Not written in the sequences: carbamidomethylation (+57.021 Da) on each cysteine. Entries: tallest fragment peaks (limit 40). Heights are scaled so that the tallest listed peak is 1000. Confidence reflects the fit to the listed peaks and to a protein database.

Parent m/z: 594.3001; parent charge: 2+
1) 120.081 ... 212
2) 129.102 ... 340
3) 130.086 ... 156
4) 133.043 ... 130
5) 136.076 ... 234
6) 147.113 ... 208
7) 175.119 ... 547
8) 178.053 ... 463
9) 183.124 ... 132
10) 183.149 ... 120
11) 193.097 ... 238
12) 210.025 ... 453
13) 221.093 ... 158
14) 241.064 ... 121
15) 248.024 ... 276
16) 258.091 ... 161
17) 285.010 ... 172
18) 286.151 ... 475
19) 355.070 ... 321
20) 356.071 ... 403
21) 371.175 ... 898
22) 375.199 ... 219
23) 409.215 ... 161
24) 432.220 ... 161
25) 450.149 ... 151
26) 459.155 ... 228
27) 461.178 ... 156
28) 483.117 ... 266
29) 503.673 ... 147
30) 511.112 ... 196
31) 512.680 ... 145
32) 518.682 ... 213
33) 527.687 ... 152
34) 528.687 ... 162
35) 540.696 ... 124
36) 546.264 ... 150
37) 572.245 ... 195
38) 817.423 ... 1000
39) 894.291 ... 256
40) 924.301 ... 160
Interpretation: CPIPSQCVVK
P(correct): 0.90
Modified residues: only the fixed ones | Calculated mass: 1186.5839 Da | Bond coverage: 3 of 9 | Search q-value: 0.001 | Protein match: Piwi-like protein 3 (PIWIL3, Q7Z3Z3) | Precursor neutral mass: 1186.586 Da
Marked peaks:
m/z 147.113: y1
m/z 817.423: y7
m/z 409.215: y7++
m/z 258.091: b2
m/z 371.175: b3
m/z 129.102: y1-H2O
m/z 130.086: y1-NH3
m/z 133.043: a1

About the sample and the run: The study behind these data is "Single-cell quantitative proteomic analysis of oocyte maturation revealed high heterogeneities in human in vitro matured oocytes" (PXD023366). Species: Homo sapiens. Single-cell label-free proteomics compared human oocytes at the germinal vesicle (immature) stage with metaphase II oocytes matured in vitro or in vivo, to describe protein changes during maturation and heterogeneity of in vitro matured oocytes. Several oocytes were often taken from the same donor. Recorded for this sample: material: oocyte (single cell); time: metaphase II; treatment: in vitro maturation. Peptides were generated by digestion with trypsin. How were the spectra acquired? On Q Exactive HF, using HCD.